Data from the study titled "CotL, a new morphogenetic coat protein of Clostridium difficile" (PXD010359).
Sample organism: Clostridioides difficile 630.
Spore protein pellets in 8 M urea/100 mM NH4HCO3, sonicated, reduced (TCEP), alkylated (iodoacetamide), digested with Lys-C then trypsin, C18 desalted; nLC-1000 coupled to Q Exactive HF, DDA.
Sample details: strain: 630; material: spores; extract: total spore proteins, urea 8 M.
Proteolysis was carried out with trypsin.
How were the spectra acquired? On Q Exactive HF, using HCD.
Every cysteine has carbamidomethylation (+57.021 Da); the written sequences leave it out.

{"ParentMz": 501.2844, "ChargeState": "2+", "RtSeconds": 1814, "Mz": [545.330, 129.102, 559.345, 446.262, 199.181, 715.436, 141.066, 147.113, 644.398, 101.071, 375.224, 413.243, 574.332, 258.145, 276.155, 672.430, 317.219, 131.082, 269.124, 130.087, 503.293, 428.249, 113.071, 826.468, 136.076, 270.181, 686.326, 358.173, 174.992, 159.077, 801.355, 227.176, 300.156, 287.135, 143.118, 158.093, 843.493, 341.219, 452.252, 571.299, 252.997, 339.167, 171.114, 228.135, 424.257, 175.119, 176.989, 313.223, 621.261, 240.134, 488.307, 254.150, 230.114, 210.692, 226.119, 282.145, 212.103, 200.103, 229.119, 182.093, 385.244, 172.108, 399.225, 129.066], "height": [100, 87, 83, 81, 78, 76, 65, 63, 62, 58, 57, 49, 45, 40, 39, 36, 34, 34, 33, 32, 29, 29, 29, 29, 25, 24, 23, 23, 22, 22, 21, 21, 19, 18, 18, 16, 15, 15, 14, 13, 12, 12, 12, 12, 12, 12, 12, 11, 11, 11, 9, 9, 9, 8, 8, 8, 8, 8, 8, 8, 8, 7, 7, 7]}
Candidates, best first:
#1 GTQAVGIVEK | 0.99
Modified residues: none; Formula: C43H76N12O15; Theoretical neutral mass: 1000.5553 Da; Cleavages seen: 8 of 9; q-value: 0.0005; Organism: Clostridioides difficile; Precursor neutral mass: 1000.554 Da; Order taken from the database: G1-T2
Marked peaks:
immonium Q: 101.071
y1-H2O: 129.102
y1-NH3: 130.087
a2: 131.082
b2-H2O: 141.066
AV-CO internal: 143.118
y1: 147.113
b2: 159.077
AV internal: 171.114
QA-CO internal: 172.108
QA internal: 200.103
TQ-H2O internal: 212.103
AVG internal: 228.135
VE internal: 229.119
TQ internal: 230.114
y2-H2O: 258.145
b3-H2O: 269.124
VGI internal: 270.181
y2: 276.155
b3: 287.135
AVGI internal: 341.219
b4: 358.173
y3: 375.224
GIVE internal: 399.225
y8-H2O^2+: 413.243
y4: 488.307
y5: 545.330
y6: 644.398
y7: 715.436
y8-NH3: 826.468
y8: 843.493
Another precursor seems to contribute: RWIDDDKASQIR, 3+, precursor 501.59. Ions: y1 175.119, y4 503.293, b4 571.299, y5 574.332, b5 686.326, b6 801.355